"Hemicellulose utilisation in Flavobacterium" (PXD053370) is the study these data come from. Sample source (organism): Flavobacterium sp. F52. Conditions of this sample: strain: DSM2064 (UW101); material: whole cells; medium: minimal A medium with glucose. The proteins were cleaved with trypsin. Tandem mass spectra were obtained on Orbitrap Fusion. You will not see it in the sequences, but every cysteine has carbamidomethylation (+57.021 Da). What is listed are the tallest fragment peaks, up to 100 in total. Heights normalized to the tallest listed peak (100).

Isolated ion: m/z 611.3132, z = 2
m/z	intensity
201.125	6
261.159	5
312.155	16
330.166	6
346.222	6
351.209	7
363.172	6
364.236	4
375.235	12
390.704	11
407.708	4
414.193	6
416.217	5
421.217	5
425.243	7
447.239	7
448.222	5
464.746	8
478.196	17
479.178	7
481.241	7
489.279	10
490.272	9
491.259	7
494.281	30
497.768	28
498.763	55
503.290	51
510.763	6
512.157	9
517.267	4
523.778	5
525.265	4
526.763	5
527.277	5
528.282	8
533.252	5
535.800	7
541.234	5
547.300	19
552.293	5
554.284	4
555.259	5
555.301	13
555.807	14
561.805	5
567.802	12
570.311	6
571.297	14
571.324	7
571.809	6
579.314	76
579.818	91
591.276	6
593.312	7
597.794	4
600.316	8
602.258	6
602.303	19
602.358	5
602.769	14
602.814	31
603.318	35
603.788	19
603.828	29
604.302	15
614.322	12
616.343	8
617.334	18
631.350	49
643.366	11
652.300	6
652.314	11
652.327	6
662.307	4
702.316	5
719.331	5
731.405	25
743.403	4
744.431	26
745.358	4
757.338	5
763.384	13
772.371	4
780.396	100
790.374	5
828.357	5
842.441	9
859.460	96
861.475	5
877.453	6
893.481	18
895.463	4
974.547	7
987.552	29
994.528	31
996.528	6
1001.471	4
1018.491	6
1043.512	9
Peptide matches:
1) SM(ox)KDIQGALSR (firm)
Precursor mass error: -5.3 ppm; Intensity explained: 43%; Bonds covered: 7 of 10; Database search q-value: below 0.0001; Observed mass: 1220.612 Da
Peak annotations: 859.460 [y8]; 579.818 [parent-CH4SO++ isotope]; 579.314 [parent-CH4SO++]; 503.290 [y5]; 631.350 [y6]; 603.318 [parent-NH3++ isotope]; 602.814 [parent-NH3++]; 494.281 [y9++]; 987.552 [y9]; 744.431 [y7]; 602.303 [parent-H2O++]; 478.196 [b4]; 614.322 [y6-NH3]; 375.235 [y3]; 567.802 [y10++]; 842.441 [y8-NH3]; 535.800 [y10-CH4SO++]; 591.276 [b5]; 363.172 [b3]; 719.331 [b6]; 702.316 [b6-NH3]; 527.277 [b5-CH4SO]
Likely co-fragmented peptide: EVTIYQEGRK (2+, m/z 611.82): 330.166 [b3]; 489.279 [y4]; 617.334 [y5]; 780.396 [y6]; 893.481 [y7]; 994.528 [y8]